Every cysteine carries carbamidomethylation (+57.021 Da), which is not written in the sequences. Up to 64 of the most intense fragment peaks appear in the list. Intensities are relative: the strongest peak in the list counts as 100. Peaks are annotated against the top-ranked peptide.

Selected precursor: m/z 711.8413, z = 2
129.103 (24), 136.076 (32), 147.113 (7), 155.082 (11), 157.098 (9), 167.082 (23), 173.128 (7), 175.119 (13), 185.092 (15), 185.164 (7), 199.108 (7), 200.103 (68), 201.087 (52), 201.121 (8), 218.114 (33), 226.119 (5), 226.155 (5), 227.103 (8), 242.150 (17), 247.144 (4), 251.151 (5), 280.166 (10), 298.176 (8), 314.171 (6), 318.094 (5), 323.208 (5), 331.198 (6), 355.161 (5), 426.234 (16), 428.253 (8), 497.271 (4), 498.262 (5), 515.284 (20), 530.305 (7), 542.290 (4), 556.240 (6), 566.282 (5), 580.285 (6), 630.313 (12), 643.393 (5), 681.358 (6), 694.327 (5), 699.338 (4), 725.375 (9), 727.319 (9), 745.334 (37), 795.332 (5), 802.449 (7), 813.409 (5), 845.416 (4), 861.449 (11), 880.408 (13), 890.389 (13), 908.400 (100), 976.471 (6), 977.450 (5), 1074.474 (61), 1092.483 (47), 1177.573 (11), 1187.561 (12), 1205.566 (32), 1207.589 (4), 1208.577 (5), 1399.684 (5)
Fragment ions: 908.400 is b8+, 200.103 is y2-H2O+, 1074.474 is b10-H2O+, 201.087 is y2-NH3+, 1092.483 is b10+, 745.334 is b7+, 218.114 is y2+, 1205.566 is b11+, 136.076 is Imm-Y, 167.082 is internal PS-H2O, 515.284 is b5+, 242.150 is internal LQ, 426.234 is internal PSLQ, 185.092 is internal PS, 890.389 is b8-H2O+, 880.408 is a8+, 630.313 is b6+, 1187.561 is b11-H2O+, 1177.573 is a11+, 280.166 is internal PSL-H2O, 157.098 is internal PS-CO, 727.319 is b7-H2O+, 428.253 is b4+, 298.176 is internal PSL, 201.121 is internal LS, 173.128 is internal LS-CO, 314.171 is y3-NH3+, 331.198 is y3+, 498.262 is b5-NH3+, 318.094 is internal SDD, 497.271 is b5-H2O+
First choice: KGELSDDYPSLQA 0.99
PTMs: none
Calculated monoisotopic mass: 1421.6674 Da
Error: +0.4 ppm
Taxon: Homo sapiens
Termini: one end was not made by the enzyme
Residues the ladder does not order: K1-L4, P9-S10, Q12-A13

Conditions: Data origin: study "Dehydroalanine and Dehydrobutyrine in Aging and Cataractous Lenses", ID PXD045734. The sample derives from Homo sapiens. Conditions of this sample: material: lens fiber cells; extract: urea-insoluble fraction. The enzyme used for digestion was trypsin. The mass spectrometer used was Q Exactive, with HCD as the fragmentation method.